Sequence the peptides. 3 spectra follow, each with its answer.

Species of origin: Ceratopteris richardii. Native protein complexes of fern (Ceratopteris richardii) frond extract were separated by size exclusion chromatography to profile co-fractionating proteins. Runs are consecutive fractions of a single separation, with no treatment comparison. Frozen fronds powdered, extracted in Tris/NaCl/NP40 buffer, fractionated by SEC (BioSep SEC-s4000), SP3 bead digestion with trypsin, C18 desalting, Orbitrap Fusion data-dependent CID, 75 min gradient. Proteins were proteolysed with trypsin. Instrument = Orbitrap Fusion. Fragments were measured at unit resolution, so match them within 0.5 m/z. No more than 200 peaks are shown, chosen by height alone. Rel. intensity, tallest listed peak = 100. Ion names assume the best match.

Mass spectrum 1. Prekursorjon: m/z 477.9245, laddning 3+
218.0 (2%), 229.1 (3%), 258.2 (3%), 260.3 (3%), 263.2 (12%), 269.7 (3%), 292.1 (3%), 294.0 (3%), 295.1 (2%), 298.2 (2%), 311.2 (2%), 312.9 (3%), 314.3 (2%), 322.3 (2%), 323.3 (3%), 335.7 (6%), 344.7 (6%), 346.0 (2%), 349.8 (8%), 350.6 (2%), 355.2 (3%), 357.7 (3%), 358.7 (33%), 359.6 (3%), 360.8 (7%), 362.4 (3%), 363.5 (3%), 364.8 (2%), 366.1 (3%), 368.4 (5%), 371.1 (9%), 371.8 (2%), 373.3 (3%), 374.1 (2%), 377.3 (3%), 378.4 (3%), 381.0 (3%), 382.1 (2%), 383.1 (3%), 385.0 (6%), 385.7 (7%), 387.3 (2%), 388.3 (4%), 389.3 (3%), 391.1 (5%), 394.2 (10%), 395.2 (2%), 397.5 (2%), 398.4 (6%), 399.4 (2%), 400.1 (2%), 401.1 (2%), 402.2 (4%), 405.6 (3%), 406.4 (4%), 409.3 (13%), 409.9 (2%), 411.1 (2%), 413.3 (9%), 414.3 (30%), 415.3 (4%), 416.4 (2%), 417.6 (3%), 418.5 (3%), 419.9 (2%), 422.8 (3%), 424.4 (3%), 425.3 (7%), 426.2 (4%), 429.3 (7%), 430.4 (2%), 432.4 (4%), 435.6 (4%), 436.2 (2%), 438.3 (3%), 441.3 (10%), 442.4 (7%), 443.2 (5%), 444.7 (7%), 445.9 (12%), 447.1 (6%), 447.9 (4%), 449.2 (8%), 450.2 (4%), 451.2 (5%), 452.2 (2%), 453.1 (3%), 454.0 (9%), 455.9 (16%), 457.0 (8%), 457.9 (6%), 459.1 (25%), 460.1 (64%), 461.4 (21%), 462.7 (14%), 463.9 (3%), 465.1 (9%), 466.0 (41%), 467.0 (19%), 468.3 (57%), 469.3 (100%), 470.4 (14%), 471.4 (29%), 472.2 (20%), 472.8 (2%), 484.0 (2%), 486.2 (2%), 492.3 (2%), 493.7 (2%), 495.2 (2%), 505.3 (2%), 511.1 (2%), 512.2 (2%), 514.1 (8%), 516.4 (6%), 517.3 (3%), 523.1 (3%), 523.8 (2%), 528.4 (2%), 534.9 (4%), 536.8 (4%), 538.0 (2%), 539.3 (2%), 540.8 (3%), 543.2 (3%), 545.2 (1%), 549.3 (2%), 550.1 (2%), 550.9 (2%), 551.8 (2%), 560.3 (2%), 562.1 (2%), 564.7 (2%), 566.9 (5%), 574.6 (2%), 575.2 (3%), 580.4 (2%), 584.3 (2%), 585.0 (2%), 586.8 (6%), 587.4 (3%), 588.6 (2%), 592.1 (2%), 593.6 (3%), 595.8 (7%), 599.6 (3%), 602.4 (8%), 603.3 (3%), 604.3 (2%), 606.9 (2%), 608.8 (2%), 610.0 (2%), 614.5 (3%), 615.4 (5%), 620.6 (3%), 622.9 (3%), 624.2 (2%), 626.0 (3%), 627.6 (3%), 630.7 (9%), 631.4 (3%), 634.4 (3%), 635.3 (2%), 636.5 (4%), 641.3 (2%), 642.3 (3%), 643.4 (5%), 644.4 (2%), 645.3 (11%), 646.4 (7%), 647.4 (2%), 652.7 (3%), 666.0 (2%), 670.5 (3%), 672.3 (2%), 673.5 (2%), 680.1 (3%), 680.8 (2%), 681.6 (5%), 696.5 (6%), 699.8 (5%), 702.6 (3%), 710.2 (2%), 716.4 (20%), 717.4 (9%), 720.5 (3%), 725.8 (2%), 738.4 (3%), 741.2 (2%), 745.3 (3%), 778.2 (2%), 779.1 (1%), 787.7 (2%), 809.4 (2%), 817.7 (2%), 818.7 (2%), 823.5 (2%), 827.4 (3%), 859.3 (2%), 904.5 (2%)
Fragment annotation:
645.3  y5
409.3  y7++ +TA
468.3  b5
615.4  b6 +F
394.2  b8++ +TA
459.1  b9++ +E
358.7  y6++ or b7++
716.4  y6 or b7
Hits:
1. AGKPNFTAEQQLK - very strong

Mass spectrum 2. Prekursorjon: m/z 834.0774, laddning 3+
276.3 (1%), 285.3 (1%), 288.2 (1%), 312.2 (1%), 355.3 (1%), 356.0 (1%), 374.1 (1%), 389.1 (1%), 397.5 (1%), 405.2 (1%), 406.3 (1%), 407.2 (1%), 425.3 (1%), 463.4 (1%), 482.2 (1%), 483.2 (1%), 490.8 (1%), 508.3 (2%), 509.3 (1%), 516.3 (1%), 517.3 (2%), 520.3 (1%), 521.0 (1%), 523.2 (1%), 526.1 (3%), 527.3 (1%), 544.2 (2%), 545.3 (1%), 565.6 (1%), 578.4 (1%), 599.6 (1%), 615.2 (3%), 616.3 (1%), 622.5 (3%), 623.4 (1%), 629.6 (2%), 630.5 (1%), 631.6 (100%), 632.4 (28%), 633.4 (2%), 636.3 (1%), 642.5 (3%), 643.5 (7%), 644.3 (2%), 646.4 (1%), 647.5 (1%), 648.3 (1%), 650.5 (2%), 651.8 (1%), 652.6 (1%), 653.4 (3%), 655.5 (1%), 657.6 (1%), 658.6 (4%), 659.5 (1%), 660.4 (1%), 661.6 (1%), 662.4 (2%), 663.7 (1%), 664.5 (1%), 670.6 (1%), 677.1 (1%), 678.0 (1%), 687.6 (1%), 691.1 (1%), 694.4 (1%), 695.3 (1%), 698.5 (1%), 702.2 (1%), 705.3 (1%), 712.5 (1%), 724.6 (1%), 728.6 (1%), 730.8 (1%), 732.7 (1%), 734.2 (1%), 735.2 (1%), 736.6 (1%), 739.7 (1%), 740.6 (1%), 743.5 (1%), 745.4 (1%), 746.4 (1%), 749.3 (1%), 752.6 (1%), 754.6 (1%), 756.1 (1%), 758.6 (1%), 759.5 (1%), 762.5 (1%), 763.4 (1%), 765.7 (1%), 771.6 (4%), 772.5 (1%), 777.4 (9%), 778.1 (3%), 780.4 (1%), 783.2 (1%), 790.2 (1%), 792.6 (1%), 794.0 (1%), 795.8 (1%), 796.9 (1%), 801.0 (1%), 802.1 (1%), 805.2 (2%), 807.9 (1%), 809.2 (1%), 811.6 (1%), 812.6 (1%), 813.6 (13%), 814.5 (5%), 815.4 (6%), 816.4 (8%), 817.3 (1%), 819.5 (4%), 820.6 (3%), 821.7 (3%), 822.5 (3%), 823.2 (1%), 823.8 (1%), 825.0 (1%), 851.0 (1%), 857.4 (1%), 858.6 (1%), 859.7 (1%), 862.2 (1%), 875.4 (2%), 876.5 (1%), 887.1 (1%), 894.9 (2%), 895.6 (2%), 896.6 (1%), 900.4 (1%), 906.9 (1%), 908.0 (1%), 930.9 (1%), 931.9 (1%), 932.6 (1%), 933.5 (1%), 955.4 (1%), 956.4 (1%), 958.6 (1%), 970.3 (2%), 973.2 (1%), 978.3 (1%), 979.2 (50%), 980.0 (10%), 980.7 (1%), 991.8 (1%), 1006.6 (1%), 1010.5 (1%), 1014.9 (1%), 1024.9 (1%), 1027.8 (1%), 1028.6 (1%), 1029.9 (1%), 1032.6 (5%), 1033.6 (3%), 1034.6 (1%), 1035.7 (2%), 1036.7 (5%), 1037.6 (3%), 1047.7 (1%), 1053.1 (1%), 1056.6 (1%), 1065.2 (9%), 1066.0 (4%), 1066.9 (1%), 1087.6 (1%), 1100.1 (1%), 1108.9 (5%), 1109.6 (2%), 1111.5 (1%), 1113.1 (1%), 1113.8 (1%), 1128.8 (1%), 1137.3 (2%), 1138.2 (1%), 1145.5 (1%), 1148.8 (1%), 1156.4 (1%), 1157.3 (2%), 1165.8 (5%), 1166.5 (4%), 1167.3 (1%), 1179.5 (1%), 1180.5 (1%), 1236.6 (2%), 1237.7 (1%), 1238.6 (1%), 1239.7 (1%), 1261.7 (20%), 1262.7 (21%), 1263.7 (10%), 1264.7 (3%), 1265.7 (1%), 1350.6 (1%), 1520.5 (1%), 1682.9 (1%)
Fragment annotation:
813.6  y15++
979.2  y18++ +PAY
1036.7  y19++ +D
1065.2  y20++ +G
1108.9  y21++ +S
1137.3  y22++ +G
1165.8  y23++ +G
777.4  y23+++
815.4  y24+++ +L
544.2  b7
526.1  b7-H2O
527.3  b7-H2O isotope
545.3  b7 isotope
Hits:
1. GLGGSGDPAYPGGIFNFLGFGKDEK - strong

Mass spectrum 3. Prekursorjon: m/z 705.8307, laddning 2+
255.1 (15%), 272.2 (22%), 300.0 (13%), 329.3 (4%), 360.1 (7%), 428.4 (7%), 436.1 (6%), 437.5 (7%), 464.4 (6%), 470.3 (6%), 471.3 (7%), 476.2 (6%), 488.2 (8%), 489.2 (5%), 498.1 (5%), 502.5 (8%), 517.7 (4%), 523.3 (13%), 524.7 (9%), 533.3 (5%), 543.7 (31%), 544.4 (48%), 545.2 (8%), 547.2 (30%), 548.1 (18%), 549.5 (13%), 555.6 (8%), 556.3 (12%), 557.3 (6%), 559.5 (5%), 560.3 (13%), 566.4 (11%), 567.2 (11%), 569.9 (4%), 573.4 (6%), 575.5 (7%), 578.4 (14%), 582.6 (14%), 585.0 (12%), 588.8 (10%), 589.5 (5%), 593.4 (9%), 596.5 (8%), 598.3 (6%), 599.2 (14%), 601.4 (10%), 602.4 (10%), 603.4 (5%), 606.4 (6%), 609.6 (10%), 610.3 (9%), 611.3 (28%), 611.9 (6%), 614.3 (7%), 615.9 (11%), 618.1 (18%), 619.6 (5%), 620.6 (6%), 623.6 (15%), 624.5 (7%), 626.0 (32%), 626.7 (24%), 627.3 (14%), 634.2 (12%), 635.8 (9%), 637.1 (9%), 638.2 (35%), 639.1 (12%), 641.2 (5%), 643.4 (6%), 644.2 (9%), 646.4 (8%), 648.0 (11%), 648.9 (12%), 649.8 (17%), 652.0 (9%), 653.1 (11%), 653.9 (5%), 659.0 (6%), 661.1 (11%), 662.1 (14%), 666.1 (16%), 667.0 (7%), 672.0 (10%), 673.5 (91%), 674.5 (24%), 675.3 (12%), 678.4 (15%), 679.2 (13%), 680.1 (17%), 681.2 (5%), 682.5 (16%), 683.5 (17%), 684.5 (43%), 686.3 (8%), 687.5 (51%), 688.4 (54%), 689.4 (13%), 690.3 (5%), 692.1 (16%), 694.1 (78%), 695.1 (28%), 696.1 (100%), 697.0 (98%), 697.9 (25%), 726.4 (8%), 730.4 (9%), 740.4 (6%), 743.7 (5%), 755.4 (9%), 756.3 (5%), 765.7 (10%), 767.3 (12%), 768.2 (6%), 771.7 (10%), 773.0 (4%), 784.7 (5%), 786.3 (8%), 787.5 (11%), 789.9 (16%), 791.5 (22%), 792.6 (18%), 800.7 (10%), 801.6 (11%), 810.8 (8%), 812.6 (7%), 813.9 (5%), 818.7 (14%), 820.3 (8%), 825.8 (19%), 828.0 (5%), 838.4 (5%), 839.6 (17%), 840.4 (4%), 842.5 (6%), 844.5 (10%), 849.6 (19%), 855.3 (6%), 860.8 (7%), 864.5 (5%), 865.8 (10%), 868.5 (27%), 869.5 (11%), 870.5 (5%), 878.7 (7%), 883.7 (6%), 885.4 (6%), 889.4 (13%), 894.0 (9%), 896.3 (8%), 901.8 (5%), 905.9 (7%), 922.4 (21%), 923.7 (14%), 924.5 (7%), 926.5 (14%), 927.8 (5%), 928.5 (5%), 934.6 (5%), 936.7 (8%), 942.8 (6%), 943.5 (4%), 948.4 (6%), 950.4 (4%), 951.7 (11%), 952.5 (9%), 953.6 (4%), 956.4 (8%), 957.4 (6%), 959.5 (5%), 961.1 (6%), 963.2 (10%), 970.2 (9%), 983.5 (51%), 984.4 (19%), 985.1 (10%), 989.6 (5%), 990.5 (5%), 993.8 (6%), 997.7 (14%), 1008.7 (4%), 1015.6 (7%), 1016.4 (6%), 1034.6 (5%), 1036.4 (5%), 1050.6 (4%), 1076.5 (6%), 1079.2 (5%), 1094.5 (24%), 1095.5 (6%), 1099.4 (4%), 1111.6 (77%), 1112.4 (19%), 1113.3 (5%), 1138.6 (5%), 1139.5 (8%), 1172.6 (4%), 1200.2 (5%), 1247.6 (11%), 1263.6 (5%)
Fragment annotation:
523.3  y4
767.3  y6 +ED
868.5  y7 +T
983.5  y8 +D
1111.6  y9 +Q
428.4  b3 +WLQ
1094.5  y9-NH3
627.3  b5-NH3
755.4  b6-H2O
1247.6  b10-NH3
272.2  a2
756.3  b6-H2O isotope
768.2  y6 isotope
869.5  y7 isotope
984.4  y8 isotope
1095.5  y9-NH3 isotope
1112.4  y9 isotope
Hits:
1. WLQDTEDYNVK - very strong